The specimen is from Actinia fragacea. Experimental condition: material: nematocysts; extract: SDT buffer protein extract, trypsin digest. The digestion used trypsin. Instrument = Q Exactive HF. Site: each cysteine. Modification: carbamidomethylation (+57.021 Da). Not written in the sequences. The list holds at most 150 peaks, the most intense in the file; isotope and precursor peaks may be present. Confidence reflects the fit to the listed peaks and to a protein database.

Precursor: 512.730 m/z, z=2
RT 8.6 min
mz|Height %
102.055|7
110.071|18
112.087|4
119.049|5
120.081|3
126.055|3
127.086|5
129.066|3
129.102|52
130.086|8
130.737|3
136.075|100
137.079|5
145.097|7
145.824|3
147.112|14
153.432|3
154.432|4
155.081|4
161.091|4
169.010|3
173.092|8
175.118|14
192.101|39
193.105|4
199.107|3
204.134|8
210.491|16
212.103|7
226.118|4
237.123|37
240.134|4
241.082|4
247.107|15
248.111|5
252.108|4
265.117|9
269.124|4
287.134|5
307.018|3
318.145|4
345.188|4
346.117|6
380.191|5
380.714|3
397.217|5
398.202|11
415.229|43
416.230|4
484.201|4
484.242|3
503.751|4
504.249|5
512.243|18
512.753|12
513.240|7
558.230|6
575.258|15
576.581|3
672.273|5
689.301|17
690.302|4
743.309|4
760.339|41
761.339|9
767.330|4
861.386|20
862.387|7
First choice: YTANCPNGK
Estimated confidence: 99%
PTMs: only the fixed ones; Elemental formula: C42H65N13O15S; Calculated mass: 1023.4444 Da; Matched intensity: 68%; Cleavages seen: 7 of 8; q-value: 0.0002; From protein: Integrin beta (LOC116296725, A0A6P8I7I9); Location: 383-391
Annotated peaks: [(147.112, "y1"), (204.134, "y2"), (415.229, "y4"), (575.258, "y5"), (689.301, "y6"), (760.339, "y7"), (861.386, "y8"), (265.117, "b2"), (129.102, "y1-H2O"), (130.086, "y1-NH3"), (397.217, "y4-H2O"), (398.202, "y4-NH3"), (558.230, "y5-NH3"), (672.273, "y6-NH3"), (743.309, "y7-NH3"), (247.107, "b2-H2O"), (318.145, "b3-H2O"), (237.123, "a2"), (145.097, "TA-CO internal"), (155.081, "TA-H2O internal"), (173.092, "TA internal"), (212.103, "PN internal"), (269.124, "PNG internal"), (287.134, "TAN internal"), (346.117, "ANC internal"), (136.075, "immonium Y"), (137.079, "immonium Y iso1"), (248.111, "b2-H2O iso1"), (416.230, "y4 iso1"), (690.302, "y6 iso1"), (761.339, "y7 iso1"), (862.387, "y8 iso1")]